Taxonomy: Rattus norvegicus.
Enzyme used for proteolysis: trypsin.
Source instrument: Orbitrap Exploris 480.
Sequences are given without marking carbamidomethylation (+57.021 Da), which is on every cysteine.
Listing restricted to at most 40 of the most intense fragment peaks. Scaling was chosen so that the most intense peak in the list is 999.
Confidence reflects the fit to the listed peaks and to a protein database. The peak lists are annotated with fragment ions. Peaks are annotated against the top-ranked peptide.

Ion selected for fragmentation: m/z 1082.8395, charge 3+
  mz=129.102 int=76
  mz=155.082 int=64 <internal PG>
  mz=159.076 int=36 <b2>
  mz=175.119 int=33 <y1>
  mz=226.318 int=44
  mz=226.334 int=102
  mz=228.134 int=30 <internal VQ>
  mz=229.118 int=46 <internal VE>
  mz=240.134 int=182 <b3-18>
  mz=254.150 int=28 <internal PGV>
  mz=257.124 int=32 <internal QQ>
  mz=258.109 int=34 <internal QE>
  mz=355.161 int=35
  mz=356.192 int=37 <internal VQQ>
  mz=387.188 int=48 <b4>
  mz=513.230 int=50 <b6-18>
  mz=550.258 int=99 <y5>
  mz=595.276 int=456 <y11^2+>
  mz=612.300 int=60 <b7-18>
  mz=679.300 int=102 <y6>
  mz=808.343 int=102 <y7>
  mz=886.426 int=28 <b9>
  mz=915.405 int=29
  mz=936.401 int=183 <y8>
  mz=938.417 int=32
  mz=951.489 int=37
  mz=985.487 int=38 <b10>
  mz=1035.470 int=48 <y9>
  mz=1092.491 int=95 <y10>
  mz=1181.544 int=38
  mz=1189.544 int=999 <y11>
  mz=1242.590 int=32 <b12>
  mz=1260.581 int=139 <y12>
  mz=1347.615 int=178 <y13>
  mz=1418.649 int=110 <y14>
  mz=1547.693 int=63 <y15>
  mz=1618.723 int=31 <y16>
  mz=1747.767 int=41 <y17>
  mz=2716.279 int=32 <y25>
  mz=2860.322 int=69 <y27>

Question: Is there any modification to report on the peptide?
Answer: No.

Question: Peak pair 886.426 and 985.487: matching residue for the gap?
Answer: Peak-to-peak difference 99.061; matches valine (V), residue mass 99.068.

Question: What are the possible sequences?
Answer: GTVEGSVQQVQEEKEAEASAPGVQEESSSNR
Confidence: very high
Runners-up: none

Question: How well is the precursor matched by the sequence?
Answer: Calculated m/z 1082.8379 implies an error of +1.4 ppm.